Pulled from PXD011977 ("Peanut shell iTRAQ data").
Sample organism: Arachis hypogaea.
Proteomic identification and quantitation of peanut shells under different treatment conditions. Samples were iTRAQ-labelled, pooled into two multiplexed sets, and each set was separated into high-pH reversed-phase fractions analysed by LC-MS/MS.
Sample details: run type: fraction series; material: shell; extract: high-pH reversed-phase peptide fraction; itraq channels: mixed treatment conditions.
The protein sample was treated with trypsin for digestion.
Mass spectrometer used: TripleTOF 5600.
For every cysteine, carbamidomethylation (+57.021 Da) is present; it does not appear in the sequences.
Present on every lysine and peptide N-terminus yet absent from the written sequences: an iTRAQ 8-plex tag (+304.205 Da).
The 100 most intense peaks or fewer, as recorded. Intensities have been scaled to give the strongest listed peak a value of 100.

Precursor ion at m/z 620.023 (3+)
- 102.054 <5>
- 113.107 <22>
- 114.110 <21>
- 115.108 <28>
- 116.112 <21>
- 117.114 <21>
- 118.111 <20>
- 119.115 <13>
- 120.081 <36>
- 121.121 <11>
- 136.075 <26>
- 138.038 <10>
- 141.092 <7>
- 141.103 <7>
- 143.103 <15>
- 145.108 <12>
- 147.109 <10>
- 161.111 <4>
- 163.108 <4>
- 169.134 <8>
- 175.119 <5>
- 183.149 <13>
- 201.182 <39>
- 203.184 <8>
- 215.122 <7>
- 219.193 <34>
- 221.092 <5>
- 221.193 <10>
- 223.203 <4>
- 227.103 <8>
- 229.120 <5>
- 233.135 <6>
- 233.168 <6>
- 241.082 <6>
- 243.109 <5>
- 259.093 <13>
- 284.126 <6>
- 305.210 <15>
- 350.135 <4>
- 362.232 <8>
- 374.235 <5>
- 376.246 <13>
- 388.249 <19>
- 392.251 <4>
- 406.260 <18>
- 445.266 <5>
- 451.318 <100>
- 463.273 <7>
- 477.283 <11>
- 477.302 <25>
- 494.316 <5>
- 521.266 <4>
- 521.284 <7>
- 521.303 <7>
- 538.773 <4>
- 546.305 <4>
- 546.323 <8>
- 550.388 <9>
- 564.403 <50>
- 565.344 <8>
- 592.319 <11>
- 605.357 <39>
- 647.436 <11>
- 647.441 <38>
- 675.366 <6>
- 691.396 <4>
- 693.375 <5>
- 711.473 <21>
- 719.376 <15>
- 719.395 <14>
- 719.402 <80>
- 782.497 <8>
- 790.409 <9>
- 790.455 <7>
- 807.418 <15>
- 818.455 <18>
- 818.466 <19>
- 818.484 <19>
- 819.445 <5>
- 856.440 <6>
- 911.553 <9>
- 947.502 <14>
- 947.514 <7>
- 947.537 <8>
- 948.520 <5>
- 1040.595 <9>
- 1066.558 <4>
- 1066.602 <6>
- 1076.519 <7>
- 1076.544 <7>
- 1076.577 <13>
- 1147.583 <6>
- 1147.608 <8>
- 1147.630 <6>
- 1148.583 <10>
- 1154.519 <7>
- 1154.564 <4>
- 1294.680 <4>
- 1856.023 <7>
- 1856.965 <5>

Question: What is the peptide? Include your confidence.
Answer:
1. TAQNVEEAFIK [99%]

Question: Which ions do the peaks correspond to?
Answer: 451.318 y1, 564.403 y2, 711.473 y3, 782.497 y4, 911.553 y5, 1040.595 y6, 691.396 y9++, 406.260 b1, 477.302 b2, 605.357 b3, 719.402 b4, 818.466 b5, 947.514 b6, 1076.544 b7, 1147.583 b8, 1294.680 b9, 102.054 E immonium, 113.107 reporter ion, 114.110 reporter ion, 115.108 reporter ion, 116.112 reporter ion, 117.114 reporter ion, 118.111 reporter ion, 119.115 reporter ion, 121.121 reporter ion, 948.520 b6 iso1